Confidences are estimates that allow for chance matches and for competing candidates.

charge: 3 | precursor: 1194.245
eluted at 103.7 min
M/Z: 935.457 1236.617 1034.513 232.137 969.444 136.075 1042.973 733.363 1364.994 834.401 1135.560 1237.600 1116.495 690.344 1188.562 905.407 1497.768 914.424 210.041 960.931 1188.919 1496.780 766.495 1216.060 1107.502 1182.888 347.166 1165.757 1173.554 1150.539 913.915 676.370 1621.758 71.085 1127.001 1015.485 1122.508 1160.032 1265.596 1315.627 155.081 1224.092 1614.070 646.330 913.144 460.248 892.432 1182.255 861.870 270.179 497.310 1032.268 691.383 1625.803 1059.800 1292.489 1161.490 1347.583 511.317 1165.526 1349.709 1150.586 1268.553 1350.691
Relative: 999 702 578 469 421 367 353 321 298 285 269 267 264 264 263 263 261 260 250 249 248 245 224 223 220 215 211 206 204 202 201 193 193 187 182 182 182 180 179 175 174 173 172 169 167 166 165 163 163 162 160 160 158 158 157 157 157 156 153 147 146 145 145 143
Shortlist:
  HTGPGLLSMANAGQDTNGSQFFITTVTTSWLDGR (confidence 0.99)
Modified residues: none; Formula: C155H238N44O52S; Calculated monoisotopic mass: 3579.7052 Da; Matched intensity: 51%; Backbone bonds with an ion: 17 of 33; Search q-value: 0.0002; Observed mass: 3579.713 Da; Residues whose order the peaks leave open: H1-L7, S8-A12, G13-T16, N17-S19, G33-R34
Annotated peaks:
y(8)+: 935.46
y(11)+: 1236.62
y(9)+: 1034.51
y(2)+: 232.14
b(20)++: 969.44
b(21)++: 1042.97
y(6)+: 733.36
y(7)+: 834.40
y(10)+: 1135.56
b(22)++: 1116.50
precursor-NH3+++: 1188.56
b(19)++: 905.41
b(20)-NH3++: 960.93
y(13)+: 1496.78
y(22)++: 1216.06
b(22)-H2O++: 1107.50
y(3)+: 347.17
b(7)+: 676.37
y(18)++: 1015.49
b(25)-NH3++: 1265.60
internal-GP: 155.08
y(5)+: 646.33
y(4)+: 460.25
y(14)-H2O+: 1625.80
y(12)+: 1349.71
b(12)+: 1150.59

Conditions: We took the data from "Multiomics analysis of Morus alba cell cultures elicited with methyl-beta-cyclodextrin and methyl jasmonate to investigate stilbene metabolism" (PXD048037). The sample is from Morus alba. Recorded for this sample: material: suspension culture cells; extract: total protein, phenol extraction, tryptic digest; time: 48 h. Digestion: trypsin. Instrument = 6550 iFunnel Q-TOF LC/MS; fragmentation = CID.